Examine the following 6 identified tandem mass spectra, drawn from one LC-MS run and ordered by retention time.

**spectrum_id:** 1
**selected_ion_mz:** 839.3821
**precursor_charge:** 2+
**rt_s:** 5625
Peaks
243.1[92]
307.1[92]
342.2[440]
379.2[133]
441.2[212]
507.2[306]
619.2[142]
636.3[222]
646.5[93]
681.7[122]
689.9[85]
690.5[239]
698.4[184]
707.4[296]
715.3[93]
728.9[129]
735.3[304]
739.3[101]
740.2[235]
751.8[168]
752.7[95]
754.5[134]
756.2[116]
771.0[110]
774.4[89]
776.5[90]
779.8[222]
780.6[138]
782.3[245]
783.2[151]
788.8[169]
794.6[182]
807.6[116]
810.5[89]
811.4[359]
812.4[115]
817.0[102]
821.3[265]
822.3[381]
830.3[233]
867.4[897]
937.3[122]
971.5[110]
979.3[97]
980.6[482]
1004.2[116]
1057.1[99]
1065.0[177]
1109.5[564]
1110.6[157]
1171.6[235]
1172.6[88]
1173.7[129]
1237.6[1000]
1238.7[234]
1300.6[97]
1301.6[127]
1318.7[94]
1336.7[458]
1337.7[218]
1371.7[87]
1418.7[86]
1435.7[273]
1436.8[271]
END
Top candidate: NQVVQEIC(+57.02)AEEAC(+57.02)K
P(correct): 0.99
Alternative assignments: n/a
What each peak is: 307.1 (y2) | 507.2 (y4) | 636.3 (y5) | 707.4 (y6) | 867.4 (y7) | 980.6 (y8) | 1109.5 (y9) | 1237.6 (y10) | 1336.7 (y11) | 1435.7 (y12) | 782.3 (y13(2+)) | 243.1 (b2) | 342.2 (b3) | 441.2 (b4) | 698.4 (b6) | 811.4 (b7) | 971.5 (b8) | 1171.6 (b10) | 1300.6 (b11) | 1371.7 (b12) | 1418.7 (y12-17) | 619.2 (y5-17 or y10(2+)) | 830.3 (precursor-18(2+)) | 812.4 (b7+i) | 1110.6 (y9+i) | 1172.6 (b10+i) | 1238.7 (y10+i) | 1337.7 (y11+i) | 1436.8 (y12+i)

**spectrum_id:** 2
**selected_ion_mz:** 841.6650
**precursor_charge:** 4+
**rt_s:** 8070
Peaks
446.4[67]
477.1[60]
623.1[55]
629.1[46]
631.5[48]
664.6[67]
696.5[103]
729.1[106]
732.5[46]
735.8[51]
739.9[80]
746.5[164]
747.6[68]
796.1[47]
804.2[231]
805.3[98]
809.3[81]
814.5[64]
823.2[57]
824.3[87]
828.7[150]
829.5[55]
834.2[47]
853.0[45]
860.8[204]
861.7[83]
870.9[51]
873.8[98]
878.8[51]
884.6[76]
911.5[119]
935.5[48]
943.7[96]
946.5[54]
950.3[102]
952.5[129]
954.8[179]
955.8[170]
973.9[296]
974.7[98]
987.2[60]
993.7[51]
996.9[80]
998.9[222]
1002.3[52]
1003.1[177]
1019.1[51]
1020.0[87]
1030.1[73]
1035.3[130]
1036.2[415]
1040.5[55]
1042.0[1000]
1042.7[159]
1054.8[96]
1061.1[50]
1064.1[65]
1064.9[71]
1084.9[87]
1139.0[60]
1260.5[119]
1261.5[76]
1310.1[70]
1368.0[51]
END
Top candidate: LQEETLQREEAESTLQSFRQDVDNASLAR
P(correct): 0.99
Alternative assignments: n/a
What each peak is: 446.4 (y4) | 631.5 (y6) | 739.9 (y13(2+)) | 804.2 (y14(2+)) | 860.8 (y15(2+)) | 954.8 (y17(2+)) | 1019.1 (y18(2+)) | 1054.8 (y19(2+)) | 1042.0 (y27(3+)) | 729.1 (b12(2+)) | 943.7 (b16(2+)) | 987.2 (b17(2+)) | 1260.5 (b21(2+)) | 873.8 (b22(3+)) | 824.3 (b7-18) | 696.5 (y12(2+) or b6-18) | 746.5 (y7 or y20(3+))

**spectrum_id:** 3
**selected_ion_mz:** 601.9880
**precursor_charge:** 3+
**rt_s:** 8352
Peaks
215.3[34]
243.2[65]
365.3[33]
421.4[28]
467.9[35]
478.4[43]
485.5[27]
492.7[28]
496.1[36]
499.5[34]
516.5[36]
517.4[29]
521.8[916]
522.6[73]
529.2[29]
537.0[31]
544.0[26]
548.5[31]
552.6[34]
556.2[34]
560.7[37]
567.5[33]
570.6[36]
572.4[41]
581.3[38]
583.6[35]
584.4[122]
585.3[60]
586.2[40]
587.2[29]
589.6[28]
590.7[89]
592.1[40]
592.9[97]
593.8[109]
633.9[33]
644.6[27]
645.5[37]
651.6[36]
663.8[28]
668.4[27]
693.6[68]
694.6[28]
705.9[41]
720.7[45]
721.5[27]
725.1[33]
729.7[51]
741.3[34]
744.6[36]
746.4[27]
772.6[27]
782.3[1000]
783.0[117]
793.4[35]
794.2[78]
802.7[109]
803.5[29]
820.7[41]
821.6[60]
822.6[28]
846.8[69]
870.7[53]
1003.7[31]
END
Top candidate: TVQGLEIELQSQLSMK
P(correct): 0.90
Alternative assignments: n/a
What each peak is: 365.3 (y3) | 478.4 (y4) | 693.6 (y6) | 821.6 (y7) | 467.9 (y8(2+)) | 802.7 (y14(2+)) | 499.5 (b5) | 870.7 (b8) | 694.6 (y6+i) | 822.6 (y7+i)

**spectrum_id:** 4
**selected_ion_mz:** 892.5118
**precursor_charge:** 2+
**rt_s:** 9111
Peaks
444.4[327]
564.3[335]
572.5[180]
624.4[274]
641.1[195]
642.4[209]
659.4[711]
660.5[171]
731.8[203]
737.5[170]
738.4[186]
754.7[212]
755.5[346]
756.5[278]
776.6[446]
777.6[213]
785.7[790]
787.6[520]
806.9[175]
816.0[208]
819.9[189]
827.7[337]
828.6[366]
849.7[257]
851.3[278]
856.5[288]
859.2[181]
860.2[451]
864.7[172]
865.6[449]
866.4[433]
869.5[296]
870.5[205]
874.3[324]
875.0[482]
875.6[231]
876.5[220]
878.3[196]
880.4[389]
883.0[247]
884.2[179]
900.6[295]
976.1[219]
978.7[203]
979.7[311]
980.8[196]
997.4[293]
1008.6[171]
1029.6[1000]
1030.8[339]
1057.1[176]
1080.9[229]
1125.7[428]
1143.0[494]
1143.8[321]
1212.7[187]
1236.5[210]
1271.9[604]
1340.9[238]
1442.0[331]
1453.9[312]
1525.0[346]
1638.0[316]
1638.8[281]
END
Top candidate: TIQGLEIELQSQLALK
P(correct): 0.99
Alternative assignments: n/a
What each peak is: 444.4 (y4) | 572.5 (y5) | 659.4 (y6) | 787.6 (y7) | 900.6 (y8) | 1029.6 (y9) | 1271.9 (y11) | 1442.0 (y13) | 785.7 (y14(2+)) | 642.4 (b6) | 755.5 (b7) | 1125.7 (b10) | 1212.7 (b11) | 1340.9 (b12) | 1453.9 (b13) | 1525.0 (b14) | 1638.0 (b15) | 624.4 (b6-18) | 737.5 (b7-18) | 738.4 (b7-17) | 856.5 (a8) | 660.5 (y6+i) | 1030.8 (y9+i) | 1638.8 (b15+i)

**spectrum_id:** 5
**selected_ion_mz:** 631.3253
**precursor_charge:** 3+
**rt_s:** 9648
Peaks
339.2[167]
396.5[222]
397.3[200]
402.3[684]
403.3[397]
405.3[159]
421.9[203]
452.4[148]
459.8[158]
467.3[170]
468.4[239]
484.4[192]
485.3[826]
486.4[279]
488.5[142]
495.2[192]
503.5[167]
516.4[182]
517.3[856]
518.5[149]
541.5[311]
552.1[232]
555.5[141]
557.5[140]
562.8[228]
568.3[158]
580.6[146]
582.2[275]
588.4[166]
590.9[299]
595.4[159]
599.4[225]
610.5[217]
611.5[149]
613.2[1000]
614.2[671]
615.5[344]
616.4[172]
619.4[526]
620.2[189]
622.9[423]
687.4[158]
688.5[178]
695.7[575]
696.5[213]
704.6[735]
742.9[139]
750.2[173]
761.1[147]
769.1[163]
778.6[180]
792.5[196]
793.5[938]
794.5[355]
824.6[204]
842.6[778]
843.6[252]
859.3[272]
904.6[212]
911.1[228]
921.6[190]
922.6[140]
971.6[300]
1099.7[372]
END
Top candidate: QNLEPLFEQYINDLR
P(correct): 0.99
Alternative assignments: n/a
What each peak is: 403.3 (y3) | 517.3 (y4) | 793.5 (y6) | 921.6 (y7) | 599.4 (y9(2+)) | 704.6 (y11(2+)) | 769.1 (y12(2+)) | 485.3 (b4) | 842.6 (b7) | 421.9 (b7(2+)) | 971.6 (b8) | 1099.7 (b9) | 688.5 (b11(2+)) | 467.3 (b4-18) | 541.5 (b9-18(2+)) | 622.9 (b10-18(2+)) | 518.5 (y4+i) | 794.5 (y6+i) | 843.6 (b7+i) | 922.6 (y7+i)

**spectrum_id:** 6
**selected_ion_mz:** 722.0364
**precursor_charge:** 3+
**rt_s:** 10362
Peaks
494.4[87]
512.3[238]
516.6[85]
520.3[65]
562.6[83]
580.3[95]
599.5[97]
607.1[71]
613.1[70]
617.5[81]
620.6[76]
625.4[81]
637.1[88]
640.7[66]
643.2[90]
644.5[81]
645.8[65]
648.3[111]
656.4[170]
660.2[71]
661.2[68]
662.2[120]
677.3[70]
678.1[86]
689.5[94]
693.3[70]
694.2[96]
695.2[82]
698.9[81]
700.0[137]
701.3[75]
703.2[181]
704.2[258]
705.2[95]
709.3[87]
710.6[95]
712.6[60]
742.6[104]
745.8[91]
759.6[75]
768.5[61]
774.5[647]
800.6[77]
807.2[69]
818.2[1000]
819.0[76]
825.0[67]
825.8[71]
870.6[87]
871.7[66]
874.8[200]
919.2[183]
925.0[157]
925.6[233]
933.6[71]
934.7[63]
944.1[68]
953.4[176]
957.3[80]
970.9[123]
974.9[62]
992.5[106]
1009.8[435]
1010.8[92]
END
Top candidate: DTVTISGPQAAMSEFLQQLK
P(correct): 0.99
Alternative assignments: n/a
What each peak is: 992.5 (y8) | 774.5 (y14(2+)) | 818.2 (y15(2+)) | 874.8 (y16(2+)) | 925.0 (y17(2+)) | 617.5 (b6) | 768.5 (b15(2+)) | 825.0 (b16(2+)) | 1009.8 (b19(2+)) | 512.3 (b5-18 or b11-18(2+))

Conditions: Sample species: Sus scrofa domesticus. Breast fatty tissue homogenised, defatted, decellularised with Triton X-100 or CHAPSO plus lipase, lyophilised; ECM proteins extracted with NaCl and urea/thiourea gradient, pooled, dialysed; LC-MS/MS on LTQ Orbitrap Elite. Experimental condition: material: decellularized breast fatty tissue extracellular matrix. Proteins were subjected to digestion with trypsin. Recorded on LTQ Orbitrap Elite. Low-resolution MS/MS; allow 0.5 m/z on fragment masses.